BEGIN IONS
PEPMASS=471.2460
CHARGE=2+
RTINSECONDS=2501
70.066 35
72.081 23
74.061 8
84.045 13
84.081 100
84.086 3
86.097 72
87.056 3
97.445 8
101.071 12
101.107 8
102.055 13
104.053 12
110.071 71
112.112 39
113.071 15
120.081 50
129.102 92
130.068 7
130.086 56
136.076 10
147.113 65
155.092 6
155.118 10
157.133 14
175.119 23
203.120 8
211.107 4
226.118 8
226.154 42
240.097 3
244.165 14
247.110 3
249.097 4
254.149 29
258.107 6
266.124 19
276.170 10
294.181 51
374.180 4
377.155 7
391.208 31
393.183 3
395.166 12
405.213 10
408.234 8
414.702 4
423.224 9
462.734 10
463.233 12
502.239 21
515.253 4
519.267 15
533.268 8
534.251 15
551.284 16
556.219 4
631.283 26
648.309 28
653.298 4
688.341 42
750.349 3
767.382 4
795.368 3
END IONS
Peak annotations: 84.08 is Imm-K-NH3, 129.10 is y1-H2O, 147.11 is y1, 130.09 is y1-NH3, 294.18 is y2, 120.08 is Imm-F, 391.21 is b3, 648.31 is b5, 631.28 is b5-NH3, 502.24 is b4-H2O, 551.28 is y4, 534.25 is y4-NH3, 102.06 is Imm-E, 84.05 is Imm-E-H2O, 101.07 is Imm-Q, 463.23 is p-NH3 2+ isotope, 405.21 is y3-NH3, 462.73 is p-NH3 2+, 276.17 is y2-H2O, 533.27 is y4-H2O, 101.11 is Imm-K, 374.18 is b3-NH3
Proposed peptides:
#1 FSREQFK: 0.55
#2 FSRQEFK: 0.10
The order of two neighbouring residues is in doubt.
Observed mass: 940.477 Da

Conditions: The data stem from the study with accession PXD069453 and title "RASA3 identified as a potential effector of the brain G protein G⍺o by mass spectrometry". The sample comes from Mus musculus. Recorded for this sample: material: whole brain lysate immunoprecipitate; treatment: anti-Gαo IP, GDP; dose: 100 µM nucleotide; extract: gel plug in-gel tryptic digest. The protease used was trypsin. Measured on Q Exactive Plus (HCD).